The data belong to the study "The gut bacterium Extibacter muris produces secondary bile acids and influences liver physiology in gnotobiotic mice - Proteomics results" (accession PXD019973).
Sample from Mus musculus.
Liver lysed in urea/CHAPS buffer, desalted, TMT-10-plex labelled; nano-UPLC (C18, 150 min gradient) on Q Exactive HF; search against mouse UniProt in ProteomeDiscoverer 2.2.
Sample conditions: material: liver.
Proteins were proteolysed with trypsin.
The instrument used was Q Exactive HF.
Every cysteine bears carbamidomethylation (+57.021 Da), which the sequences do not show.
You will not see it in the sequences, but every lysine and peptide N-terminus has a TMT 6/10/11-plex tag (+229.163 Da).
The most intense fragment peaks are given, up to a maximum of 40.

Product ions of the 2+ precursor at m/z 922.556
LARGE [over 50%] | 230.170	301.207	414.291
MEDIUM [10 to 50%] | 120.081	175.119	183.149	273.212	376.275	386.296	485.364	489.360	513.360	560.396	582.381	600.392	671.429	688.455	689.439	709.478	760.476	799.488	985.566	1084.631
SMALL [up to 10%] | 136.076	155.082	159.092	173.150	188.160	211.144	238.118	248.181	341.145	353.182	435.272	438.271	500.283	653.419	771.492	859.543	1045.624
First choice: ALVSAQWVAEALK
Assignment confidence: high
Could also be: none close
Molecular formula: C80[13C]8H144N18[15N]2O22; Calculated monoisotopic mass: 1843.0973 Da; Matched intensity: 83%; Bond coverage: 12 of 12; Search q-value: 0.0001; Species: Mus musculus; Measured neutral mass: 1843.097 Da
Annotation:
230.170 → tag ion
414.291 → b2
301.207 → b1
799.488 → b6
513.360 → b3
376.275 → y1
760.476 → y5
600.392 → b4
273.212 → a1
671.429 → b5
489.360 → y2
560.396 → y3
985.566 → b7
386.296 → a2
689.439 → y4
582.381 → b4-H2O
1084.631 → b8
485.364 → a3
859.543 → y6
159.092 → W immonium
653.419 → b5-H2O
771.492 → a6
1045.624 → y7